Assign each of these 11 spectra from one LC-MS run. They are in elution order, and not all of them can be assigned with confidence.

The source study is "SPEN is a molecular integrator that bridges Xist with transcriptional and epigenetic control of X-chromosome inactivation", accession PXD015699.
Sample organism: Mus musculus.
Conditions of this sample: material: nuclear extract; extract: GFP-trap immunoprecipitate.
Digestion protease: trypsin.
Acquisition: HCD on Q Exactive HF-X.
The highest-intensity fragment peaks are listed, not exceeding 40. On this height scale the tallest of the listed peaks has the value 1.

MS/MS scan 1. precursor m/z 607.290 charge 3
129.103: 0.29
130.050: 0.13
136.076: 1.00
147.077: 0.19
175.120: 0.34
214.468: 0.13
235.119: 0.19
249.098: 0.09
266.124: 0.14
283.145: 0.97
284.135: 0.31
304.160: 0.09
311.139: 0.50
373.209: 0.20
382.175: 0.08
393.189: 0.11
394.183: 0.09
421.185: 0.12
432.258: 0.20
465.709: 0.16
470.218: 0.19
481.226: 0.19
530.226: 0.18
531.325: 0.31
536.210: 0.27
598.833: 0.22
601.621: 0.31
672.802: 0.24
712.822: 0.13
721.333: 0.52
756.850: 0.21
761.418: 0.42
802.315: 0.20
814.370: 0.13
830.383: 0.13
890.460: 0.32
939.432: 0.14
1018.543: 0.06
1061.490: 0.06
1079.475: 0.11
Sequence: [-17.0265]-QATHDHEKETEVKER (99%)
PTMs: cyclisation to pyroglutamate on the N-terminus
Protein: High mobility group protein 20A (Hmg20a, Q9DC33)
Explained peaks: {"y1": 175.120, "y2": 304.160, "a4": 393.189, "b4": 421.185, "y3": 432.258, "b8 2+": 465.709, "b9 2+": 530.226, "y4": 531.325, "b5": 536.210, "parent-NH3 3+": 601.621, "y6": 761.418, "b7": 802.315, "b14-H2O 2+": 814.370, "y7": 890.460, "y8": 1018.543}

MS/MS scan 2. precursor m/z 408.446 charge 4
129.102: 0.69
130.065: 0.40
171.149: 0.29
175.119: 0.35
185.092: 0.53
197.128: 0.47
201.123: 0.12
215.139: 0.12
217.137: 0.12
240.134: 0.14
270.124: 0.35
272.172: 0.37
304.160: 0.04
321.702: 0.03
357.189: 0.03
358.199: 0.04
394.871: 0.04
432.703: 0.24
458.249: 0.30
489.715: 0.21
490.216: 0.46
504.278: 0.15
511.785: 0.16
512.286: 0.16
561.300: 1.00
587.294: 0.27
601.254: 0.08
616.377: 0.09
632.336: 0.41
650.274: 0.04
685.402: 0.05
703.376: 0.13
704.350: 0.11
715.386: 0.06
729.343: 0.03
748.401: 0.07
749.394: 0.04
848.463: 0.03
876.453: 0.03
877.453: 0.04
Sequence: EWDREAEKEWPR (90%)
PTMs: none
Protein: Zinc finger CCCH domain-containing protein 13 (Zc3h13, E9Q784)
Explained peaks: {"y1": 175.119, "y2": 272.172, "y5 2+": 358.199, "y3": 458.249, "y4": 587.294, "y5": 715.386}

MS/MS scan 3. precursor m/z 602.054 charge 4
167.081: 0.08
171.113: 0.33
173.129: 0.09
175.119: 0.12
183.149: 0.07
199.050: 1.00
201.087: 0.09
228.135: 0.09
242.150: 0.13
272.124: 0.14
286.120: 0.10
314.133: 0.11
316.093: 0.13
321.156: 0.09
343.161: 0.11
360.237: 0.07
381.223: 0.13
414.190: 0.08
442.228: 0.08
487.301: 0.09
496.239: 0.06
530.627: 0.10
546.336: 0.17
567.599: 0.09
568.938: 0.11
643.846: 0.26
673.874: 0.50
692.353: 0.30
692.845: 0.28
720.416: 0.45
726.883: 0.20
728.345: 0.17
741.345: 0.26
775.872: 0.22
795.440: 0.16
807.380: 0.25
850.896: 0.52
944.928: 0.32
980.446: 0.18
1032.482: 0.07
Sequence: VAAAEASTDDQPTDLSLPKNPHK (90%)
PTMs: none
Protein: AT-rich interactive domain-containing protein 5B (Arid5b, Q8BM75)
Explained peaks: {"b2": 171.113, "b3": 242.150, "int. AAE": 272.124, "int. PTD": 314.133, "int. AAAE": 343.161, "y3": 381.223, "b5": 442.228, "y12 2+": 673.874, "y6": 720.416}

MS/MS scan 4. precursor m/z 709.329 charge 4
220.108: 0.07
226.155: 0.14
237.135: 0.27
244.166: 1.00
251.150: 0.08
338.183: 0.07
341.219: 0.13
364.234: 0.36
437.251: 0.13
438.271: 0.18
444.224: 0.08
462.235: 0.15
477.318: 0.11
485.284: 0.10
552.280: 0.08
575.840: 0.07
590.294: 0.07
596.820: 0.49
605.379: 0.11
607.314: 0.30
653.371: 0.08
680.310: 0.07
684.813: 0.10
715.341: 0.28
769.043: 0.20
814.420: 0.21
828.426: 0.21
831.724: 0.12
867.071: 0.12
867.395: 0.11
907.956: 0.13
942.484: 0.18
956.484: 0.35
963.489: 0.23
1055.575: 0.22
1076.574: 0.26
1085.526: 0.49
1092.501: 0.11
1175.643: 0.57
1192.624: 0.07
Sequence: VHTGFEWNKYNQTHYDFDNPPPK (90%)
PTMs: none
Protein: Splicing factor Cactin (Cactin, Q9CS00)
Explained peaks: {"y2-H2O": 226.155, "b2": 237.135, "y2": 244.166, "b3": 338.183, "y3": 341.219, "y4": 438.271, "b11-NH3 2+": 680.310, "y9": 1092.501}
Likely co-fragmented peptide: ILHLQGEGDIVPK/2 at m/z 709.90, with b3 364.234, b4 477.318, b5 605.379, y9 942.484, b9 963.489, y10 1055.575, b10 1076.574, b11 1175.643

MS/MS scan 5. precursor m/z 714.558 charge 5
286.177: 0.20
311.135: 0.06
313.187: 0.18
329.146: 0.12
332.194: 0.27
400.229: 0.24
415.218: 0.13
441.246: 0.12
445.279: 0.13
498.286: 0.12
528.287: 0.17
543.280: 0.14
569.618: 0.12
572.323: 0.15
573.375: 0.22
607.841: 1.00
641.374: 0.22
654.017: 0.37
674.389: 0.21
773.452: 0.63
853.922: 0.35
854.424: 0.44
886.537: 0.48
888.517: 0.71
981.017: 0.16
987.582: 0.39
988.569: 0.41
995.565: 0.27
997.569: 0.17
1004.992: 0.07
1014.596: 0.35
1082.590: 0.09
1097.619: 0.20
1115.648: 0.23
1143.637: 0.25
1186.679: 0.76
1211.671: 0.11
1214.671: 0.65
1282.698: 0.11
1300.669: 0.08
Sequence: SHTDVGLLEYQHHPRDYTSHLSPGSIIQPQR (60%)
Explained peaks: {"y3": 400.229, "y8-NH3 2+": 441.246, "y9 2+": 498.286, "y4": 528.287, "y5": 641.374, "y9": 995.565, "y10": 1082.590}
Likely co-fragmented peptide: TIAEQLAEKINAK/2 at m/z 714.91, with b3 286.177, y3 332.194, b4 415.218, y4 445.279, b5 543.280, y5 573.375, y7 773.452, y8 886.537, y9 1014.596, b10 1097.619, y10 1143.637, y11 1214.671, b12 1282.698

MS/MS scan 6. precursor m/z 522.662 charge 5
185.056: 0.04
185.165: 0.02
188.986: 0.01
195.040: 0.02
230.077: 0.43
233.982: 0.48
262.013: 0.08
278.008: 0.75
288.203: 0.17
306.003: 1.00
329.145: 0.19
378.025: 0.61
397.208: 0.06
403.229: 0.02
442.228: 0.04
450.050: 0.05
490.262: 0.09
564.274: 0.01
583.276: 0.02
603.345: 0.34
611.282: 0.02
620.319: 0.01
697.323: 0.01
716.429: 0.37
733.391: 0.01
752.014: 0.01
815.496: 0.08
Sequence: [-17.0265]-QRVEDFNRHLDTLTEHYDIPK (60%)
Explained peaks: {"b9 2+": 583.276, "b5": 611.282, "b11 2+": 697.323}

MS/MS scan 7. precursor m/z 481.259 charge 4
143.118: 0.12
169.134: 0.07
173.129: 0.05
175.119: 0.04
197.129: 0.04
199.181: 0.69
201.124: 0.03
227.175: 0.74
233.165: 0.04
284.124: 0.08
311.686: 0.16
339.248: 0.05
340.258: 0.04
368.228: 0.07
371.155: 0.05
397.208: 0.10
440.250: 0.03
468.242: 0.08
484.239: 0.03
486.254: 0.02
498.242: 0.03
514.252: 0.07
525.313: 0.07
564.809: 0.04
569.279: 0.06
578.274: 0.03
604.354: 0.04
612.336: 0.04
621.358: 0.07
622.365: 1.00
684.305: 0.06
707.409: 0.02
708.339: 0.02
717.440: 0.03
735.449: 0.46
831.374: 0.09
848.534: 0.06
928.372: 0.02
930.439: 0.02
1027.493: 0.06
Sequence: AVPGTDLKIPVFDAGHER (90%)
PTMs: none
Protein: DNA methyltransferase 1-associated protein 1 (Dmap1, Q9JI44)
Explained peaks: {"a2": 143.118, "y1": 175.119, "y4": 498.242, "y9 2+": 514.252, "y5": 569.279, "y6": 684.305, "y7": 831.374, "y8": 930.439, "y9": 1027.493}

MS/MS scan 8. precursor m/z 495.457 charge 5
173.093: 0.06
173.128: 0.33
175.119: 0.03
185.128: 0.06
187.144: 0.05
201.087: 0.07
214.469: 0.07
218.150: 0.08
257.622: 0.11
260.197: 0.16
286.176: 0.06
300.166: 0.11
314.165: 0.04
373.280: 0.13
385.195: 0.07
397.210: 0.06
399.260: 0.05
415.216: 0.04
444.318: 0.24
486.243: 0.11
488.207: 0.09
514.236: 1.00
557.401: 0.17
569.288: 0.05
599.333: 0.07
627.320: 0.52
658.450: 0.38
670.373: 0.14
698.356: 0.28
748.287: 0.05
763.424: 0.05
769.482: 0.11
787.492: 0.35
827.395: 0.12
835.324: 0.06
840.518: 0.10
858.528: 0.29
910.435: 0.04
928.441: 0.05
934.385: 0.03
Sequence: AILTMDEQEDLPKDMLEQLLK (60%)
Explained peaks: {"b2": 185.128, "y3 2+": 187.144, "y2": 260.197, "y3": 373.280, "b4": 399.260, "y10-NH3 2+": 599.333, "b6-H2O": 627.320}
Likely co-fragmented peptide: NRNELAETLALLK/3 at m/z 495.62, with b3 385.195, y4 444.318, b4 514.236, y5 557.401, y6 658.450, b6 698.356, y7 787.492, b7 827.395, y8 858.528, b8 928.441

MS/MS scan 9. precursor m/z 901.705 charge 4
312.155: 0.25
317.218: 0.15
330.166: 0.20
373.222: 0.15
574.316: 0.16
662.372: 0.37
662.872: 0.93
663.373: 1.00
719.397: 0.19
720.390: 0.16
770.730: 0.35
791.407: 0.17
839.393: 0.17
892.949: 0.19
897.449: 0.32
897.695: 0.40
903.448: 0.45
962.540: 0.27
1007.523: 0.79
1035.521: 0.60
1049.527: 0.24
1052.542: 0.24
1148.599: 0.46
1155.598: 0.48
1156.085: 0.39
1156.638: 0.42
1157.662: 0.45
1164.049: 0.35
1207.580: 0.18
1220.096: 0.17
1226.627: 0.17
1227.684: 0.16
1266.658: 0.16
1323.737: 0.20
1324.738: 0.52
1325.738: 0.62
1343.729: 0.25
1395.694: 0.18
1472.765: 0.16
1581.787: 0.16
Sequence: QAIDQGRSPVIIDNTNTQAWEMKPYVEMAIGK (60%)
Explained peaks: {"y3": 317.218, "b11-H2O 2+": 574.316, "y13 2+": 791.407, "b8-NH3": 839.393, "parent-NH3 4+": 897.449, "parent-NH3 4+ M+1": 897.695, "b17-H2O 2+": 903.448, "y9": 1007.523, "b10-NH3": 1035.521, "b10": 1052.542, "b11-NH3": 1148.599, "y21 2+": 1220.096, "y11": 1266.658, "y12": 1395.694, "y13": 1581.787}

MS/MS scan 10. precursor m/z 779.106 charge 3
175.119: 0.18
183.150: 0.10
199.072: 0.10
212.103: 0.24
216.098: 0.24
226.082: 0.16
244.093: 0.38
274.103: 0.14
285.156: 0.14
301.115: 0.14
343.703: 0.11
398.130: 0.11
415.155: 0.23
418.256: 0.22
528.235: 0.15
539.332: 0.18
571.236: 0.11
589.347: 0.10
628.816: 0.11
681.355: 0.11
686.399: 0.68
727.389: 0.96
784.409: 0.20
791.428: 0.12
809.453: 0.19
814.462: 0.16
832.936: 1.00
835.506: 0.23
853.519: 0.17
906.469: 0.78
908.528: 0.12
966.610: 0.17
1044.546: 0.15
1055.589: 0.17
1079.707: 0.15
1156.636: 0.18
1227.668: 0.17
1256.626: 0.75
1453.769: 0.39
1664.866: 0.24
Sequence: GALKPVSVTLLPDTEQPPFLGR (90%)
PTMs: none
Protein: DNA-3-methyladenine glycosylase (Mpg, Q04841)
Explained peaks: {"y1": 175.119, "y6 2+": 343.703, "b9-H2O 2+": 418.256, "int. PDTEQ": 571.236, "y5": 589.347, "y11 2+": 628.816, "y6": 686.399, "y7": 814.462, "b9-H2O": 835.506, "b9": 853.519, "b10": 966.610, "y9": 1044.546, "y11": 1256.626}

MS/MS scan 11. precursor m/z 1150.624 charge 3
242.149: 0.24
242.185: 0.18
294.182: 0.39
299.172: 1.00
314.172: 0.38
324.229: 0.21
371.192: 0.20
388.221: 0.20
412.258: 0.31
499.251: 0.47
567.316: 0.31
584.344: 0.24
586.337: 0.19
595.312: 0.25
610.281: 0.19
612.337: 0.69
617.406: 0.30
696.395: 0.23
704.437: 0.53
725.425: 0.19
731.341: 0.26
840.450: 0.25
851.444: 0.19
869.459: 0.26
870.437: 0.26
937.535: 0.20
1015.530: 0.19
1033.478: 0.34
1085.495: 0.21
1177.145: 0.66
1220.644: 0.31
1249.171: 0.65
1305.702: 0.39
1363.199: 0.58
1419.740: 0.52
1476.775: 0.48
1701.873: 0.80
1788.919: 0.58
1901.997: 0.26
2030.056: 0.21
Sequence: AELGQLIDLGSPLIQLSPEADKENVDSPLLKF (99%)
PTMs: none
Protein: G2 and S phase-expressed protein 1 (Gtse1, Q8R080)
Explained peaks: {"int. QL": 242.149, "int. LK": 242.185, "y2": 294.182, "int. LGQ": 299.172, "b3": 314.172, "int. PLI": 324.229, "b4": 371.192, "int. LGQL": 412.258, "b5": 499.251, "a6": 584.344, "b6-NH3": 595.312, "b6": 612.337, "y5": 617.406, "y6": 704.437, "b7": 725.425, "b8": 840.450, "y15 2+": 851.444, "y18 2+": 1015.530, "y21 2+": 1177.145, "y22 2+": 1220.644, "y23 2+": 1249.171, "y24 2+": 1305.702, "y15": 1701.873, "y16": 1788.919, "y17": 1901.997, "y18": 2030.056}